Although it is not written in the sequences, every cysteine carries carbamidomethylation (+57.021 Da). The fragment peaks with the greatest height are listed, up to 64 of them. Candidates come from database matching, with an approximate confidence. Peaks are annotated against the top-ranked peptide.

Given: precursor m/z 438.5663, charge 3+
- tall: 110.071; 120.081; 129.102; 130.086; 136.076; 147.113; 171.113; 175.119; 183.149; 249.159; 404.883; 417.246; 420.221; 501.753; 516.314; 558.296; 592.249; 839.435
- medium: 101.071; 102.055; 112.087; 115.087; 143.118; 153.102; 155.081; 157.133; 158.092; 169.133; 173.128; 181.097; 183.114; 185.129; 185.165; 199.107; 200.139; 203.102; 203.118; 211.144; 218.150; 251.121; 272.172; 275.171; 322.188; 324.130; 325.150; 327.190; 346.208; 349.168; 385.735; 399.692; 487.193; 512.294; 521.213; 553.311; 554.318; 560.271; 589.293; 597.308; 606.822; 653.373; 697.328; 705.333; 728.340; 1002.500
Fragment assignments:
* 102.055 = Imm-E
* 110.071 = Imm-H
* 129.102 = y1-H2O
* 130.086 = y1-NH3
* 136.076 = Imm-Y
* 147.113 = y1
* 171.113 = a2
* 181.097 = b2-H2O
* 183.149 = internal PL-CO
* 199.107 = b2
* 200.139 = y2-H2O
* 211.144 = internal PL
* 218.150 = y2
* 275.171 = y3
* 324.130 = internal GEH
* 327.190 = y7^2
* 346.208 = y4
* 399.692 = b7^2
* 404.883 = y12^3
* 417.246 = y5
* 420.221 = y9^2
* 487.193 = internal YGEH
* 501.753 = y10^2
* 516.314 = y6
* 558.296 = y11^2
* 560.271 = internal PLYGE
* 606.822 = y12^2
* 653.373 = y7
* 697.328 = internal PLYGEH
* 839.435 = y9
* 1002.500 = y10
Best candidate: TPLYGEHVAAGAK (confidence 0.99)
Modified residues: none; Formula: C59H92N16O18; Error: -0.4 ppm; Intensity explained: 66%; Bond coverage: 11 of 12; Neutral mass: 1312.677 Da

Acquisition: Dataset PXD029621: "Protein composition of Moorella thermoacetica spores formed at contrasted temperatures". Sample: Moorella thermoacetica ATCC 39073. Sample conditions: strain: ATCC 39073; material: spores; treatment: sporulation at 55 °C; medium: meat liver agar; extract: total spore protein extract. Protein digestion was performed with trypsin. Spectra were recorded on Exactive Plus using HCD fragmentation.